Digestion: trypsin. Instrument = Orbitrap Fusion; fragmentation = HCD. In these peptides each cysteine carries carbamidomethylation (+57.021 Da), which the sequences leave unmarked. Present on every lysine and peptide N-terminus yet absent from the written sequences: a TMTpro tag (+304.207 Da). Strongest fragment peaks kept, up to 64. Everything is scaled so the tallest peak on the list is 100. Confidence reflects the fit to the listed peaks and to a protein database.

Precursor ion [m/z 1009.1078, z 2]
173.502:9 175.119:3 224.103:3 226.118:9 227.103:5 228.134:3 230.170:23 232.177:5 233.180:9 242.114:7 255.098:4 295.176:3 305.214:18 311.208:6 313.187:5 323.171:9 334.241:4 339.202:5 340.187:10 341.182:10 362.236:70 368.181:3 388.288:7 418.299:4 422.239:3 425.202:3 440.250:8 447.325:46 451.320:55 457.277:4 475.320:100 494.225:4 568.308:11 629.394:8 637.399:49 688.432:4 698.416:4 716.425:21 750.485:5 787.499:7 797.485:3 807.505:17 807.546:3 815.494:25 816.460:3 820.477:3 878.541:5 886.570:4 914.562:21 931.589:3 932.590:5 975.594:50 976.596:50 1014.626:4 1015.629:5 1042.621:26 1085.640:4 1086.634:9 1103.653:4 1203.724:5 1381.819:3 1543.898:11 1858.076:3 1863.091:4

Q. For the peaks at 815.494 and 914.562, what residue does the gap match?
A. That is a gap of 99.068, so it matches valine (V) (residue mass 99.068).

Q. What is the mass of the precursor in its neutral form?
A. 2016.201 Da, i.e. (m/z − 1.00728) × 2.

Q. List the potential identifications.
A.
* GLPGSVVQPAGIWK (0.99)

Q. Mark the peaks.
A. 224.10 int. PGS-18; 226.12 int. QP; 228.13 int. VQ; 242.11 int. PGS; 305.21 cleaved tag; 334.24 a1; 339.20 int. PAGI; 341.18 int. PGSV; 362.24 b1; 440.25 int. PGSVV; 447.33 a2; 451.32 y1; 475.32 b2; 568.31 int. PGSVVQ; 629.39 b4; 637.40 y2; 688.43 a5; 698.42 b5-18; 716.43 b5; 750.49 y3; 787.50 a6; 797.49 b6-18; 807.51 y4; 815.49 b6; 878.54 y5; 886.57 a7; 914.56 b7; 975.59 y6; 976.60 y6 13C; 1014.63 a8; 1042.62 b8; 1086.63 y7-17; 1103.65 y7